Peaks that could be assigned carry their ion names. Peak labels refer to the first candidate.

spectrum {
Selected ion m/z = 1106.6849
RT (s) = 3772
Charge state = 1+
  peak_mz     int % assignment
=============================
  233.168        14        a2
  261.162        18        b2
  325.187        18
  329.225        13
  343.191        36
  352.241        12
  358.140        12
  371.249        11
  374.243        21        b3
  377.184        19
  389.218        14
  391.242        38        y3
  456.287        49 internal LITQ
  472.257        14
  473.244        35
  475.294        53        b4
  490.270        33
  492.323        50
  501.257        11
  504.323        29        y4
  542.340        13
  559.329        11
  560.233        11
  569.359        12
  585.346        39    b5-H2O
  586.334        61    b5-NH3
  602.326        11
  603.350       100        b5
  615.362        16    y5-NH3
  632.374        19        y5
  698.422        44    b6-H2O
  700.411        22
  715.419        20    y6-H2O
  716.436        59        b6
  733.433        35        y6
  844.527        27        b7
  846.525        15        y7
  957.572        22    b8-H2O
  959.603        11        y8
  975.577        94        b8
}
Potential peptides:
1. FLITQLKML, firm, 99%
Modified residues: none; Elemental formula: C53H91N11O12S; Calculated monoisotopic mass: 1105.6569 Da; Error: +18.7 ppm; Cleavages seen: 8 of 8; Protein match: ATP synthase F(0) complex subunit 8 (MT-ATP8, P03928); Protein's organism: Homo sapiens; Order not fixed by the main ion series: none

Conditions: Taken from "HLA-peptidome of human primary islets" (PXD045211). Sample: Homo sapiens. The analysis was done without digesting the sample with a protease. Mass spectrometer used: timsTOF SCP.